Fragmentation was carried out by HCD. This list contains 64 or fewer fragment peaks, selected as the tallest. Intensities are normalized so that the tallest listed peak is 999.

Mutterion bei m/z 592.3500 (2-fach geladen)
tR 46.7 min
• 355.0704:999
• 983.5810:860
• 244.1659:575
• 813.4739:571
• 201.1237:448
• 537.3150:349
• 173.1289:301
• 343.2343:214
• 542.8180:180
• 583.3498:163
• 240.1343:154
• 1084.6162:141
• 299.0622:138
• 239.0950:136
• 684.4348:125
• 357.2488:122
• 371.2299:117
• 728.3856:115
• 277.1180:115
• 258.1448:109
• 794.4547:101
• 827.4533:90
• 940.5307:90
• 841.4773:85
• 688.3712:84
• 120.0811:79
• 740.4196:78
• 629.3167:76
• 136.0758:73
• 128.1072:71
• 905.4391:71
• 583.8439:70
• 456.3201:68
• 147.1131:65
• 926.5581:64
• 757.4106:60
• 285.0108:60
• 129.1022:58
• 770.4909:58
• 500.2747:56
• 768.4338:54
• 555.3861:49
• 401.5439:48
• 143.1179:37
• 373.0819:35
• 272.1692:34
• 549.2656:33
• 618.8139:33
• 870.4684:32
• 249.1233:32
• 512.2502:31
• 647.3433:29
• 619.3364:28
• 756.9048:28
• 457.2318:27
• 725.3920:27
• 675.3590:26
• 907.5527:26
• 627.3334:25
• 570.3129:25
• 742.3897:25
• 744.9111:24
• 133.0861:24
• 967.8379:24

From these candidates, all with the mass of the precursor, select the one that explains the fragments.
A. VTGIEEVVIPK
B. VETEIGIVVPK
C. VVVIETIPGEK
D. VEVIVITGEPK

VTGIEEVVIPK, labeled A. Per candidate, the matched b and y ions number 19 for A, 10 for B, 3 for C and 5 for D.

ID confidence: high
Fragment annotation:
mz,ion
983.5810,y(9)
244.1659,y(2)
813.4739,y(7)
201.1237,b(2)
173.1289,a(2)
343.2343,a(4)
542.8180,y(10)++
583.3498,parent-H2O++
240.1343,b(3)-H2O
1084.6162,y(10)
684.4348,y(6)
357.2488,y(3)
371.2299,b(4)
728.3856,b(7)
258.1448,b(3)
827.4533,b(8)
940.5307,b(9)
629.3167,b(6)
583.8439,parent-NH3++
456.3201,y(4)
147.1131,y(1)
926.5581,y(8)
129.1022,y(1)-H2O
500.2747,b(5)
555.3861,y(5)
457.2318,int. EEVV